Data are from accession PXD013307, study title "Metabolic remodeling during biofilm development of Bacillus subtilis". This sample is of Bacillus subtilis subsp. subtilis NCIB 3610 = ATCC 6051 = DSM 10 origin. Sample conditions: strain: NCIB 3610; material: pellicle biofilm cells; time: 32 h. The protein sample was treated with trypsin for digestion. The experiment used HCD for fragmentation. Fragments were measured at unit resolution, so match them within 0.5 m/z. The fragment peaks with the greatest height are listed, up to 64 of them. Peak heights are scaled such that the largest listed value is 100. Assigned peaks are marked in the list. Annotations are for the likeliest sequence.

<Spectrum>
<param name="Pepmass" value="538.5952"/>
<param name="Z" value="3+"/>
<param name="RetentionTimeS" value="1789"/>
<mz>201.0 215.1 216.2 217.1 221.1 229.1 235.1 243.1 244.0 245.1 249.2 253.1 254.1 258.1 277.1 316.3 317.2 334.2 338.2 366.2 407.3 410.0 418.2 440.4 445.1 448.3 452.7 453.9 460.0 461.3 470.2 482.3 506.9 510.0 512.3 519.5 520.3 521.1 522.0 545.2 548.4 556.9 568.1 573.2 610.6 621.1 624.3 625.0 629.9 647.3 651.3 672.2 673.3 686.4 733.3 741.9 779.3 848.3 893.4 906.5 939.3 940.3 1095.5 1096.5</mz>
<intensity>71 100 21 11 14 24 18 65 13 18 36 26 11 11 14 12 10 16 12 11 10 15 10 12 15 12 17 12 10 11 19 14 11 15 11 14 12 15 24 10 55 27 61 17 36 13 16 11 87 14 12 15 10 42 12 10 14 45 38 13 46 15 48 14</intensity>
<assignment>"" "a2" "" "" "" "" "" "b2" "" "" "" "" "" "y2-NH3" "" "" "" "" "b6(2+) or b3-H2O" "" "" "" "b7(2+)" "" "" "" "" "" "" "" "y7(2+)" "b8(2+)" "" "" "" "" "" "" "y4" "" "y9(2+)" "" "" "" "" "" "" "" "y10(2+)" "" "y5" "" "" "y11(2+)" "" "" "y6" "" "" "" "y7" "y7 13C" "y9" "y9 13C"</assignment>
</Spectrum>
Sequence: LEIYGVC(+57.02)QEC(+57.02)SKK - 99%
Modified residues: carbamidomethylation on C7 and carbamidomethylation on C10 | Molecular formula: C68H112N18O23S2 | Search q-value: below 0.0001 | Source protein: Peroxide operon regulator (perR, P71086) | Location: 130-142 | Protein's organism: Bacillus subtilis | Neutral mass: 1612.764 Da | Residues the ladder does not order: L1-E2, G5-V6, C10-K13